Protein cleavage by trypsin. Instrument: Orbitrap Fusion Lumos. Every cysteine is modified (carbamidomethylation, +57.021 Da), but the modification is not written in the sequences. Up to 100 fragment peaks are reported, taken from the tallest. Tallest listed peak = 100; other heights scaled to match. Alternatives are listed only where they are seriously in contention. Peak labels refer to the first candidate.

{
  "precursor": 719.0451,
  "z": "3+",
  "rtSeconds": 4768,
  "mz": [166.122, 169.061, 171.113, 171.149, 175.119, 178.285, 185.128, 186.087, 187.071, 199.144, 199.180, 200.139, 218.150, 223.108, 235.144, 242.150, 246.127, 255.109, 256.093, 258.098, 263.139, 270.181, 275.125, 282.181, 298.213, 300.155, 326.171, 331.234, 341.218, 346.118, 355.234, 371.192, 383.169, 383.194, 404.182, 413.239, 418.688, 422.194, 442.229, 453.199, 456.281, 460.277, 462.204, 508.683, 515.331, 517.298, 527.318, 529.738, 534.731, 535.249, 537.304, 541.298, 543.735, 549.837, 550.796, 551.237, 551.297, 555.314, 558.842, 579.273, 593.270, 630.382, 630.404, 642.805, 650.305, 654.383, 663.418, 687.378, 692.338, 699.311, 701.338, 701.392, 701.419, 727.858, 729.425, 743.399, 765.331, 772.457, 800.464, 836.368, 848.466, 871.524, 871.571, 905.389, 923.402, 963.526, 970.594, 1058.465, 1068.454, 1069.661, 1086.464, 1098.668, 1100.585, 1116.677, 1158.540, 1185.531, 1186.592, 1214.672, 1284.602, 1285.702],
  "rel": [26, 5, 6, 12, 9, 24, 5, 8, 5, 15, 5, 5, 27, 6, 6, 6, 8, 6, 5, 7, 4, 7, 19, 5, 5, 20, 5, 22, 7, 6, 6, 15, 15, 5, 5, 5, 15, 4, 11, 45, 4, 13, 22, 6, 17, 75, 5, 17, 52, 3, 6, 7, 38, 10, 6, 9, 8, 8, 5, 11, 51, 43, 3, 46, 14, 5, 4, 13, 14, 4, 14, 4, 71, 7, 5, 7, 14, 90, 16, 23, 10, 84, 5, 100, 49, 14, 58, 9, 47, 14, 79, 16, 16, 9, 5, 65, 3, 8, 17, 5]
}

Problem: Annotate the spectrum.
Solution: y3++ 166.122 | internal VA 171.113 | internal VV-CO 171.149 | internal AL 185.128 | internal DA 187.071 | internal VV 199.144 | y2-H2O 200.139 | y2 218.150 | internal YV-CO 235.144 | internal VAA 242.150 | internal YV 263.139 | internal VVA 270.181 | b2 275.125 | internal VVV 298.213 | internal LGE 300.155 | y3 331.234 | internal VVAA 341.218 | internal VAAL 355.234 | internal ALGE 371.192 | b6++ 383.169 | b3-H2O 404.182 | internal LGEL 413.239 | b7++ 418.688 | b3 422.194 | b8-H2O++ 453.199 | y4 460.277 | b8++ 462.204 | y5 517.298 | b9-H2O++ 534.731 | b9++ 543.735 | b4 551.237 | b10++ 593.270 | y6 630.382 | b11++ 642.805 | b5 650.305 | b12++ 692.338 | y7 701.419 | b13++ 727.858 | b6 765.331 | y8 772.457 | b7 836.368 | y9 871.524 | b8-H2O 905.389 | b8 923.402 | y10 970.594 | a9 1058.465 | b9-H2O 1068.454 | y11 1069.661 | b9 1086.464 | b10 1185.531 | b11 1284.602

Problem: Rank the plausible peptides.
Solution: HHFEVDASYVVVAALGELAK (99%)

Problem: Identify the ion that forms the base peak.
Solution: m/z 905.389 is due to b8-H2O, that is, the first 8 residues (HHFEVDAS), charge 1+ after loss of water.

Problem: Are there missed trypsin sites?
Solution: No site was missed.

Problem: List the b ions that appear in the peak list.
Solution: b2, b3, b4, b5, b6, b7, b8, b9, b10, b11, b12 and b13.